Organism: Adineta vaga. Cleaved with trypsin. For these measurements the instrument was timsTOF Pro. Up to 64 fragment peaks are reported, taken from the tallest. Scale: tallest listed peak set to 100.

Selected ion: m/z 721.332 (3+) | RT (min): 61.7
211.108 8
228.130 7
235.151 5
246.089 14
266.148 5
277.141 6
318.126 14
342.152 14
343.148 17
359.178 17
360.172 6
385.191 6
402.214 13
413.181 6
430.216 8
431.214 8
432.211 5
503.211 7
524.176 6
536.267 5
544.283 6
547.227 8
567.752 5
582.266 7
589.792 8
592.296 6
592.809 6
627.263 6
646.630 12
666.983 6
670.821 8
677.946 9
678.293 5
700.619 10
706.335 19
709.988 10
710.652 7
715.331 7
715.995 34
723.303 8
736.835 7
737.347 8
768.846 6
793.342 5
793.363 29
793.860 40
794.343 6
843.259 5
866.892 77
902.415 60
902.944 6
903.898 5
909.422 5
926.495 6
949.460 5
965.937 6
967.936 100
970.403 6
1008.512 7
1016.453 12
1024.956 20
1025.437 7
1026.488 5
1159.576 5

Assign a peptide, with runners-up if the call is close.
  LNMAFNMYDIDKNGSVDSK [99%]

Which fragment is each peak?
211.11 = b2-NH3, 246.09 = NM internal, 342.15 = b3-NH3, 359.18 = b3, 402.21 = a4, 413.18 = b4-NH3, 430.22 = b4, 431.21 = y4-NH3, 592.30 = y6, 670.82 = y12 2+, 706.34 = y7, 715.33 = p-H2O 3+, 793.36 = y14 2+, 793.86 = y14 2+ iso1, 866.89 = y15 2+, 902.42 = y16 2+, 949.46 = y9, 967.94 = y17 2+, 1016.45 = y18-NH3 2+, 1024.96 = y18 2+

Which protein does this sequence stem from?
EF-hand domain-containing protein (BJG266_LOCUS42623, A0A815SL49, Adineta steineri), residues 108 to 126 (not unique: other genes encoding it, 1).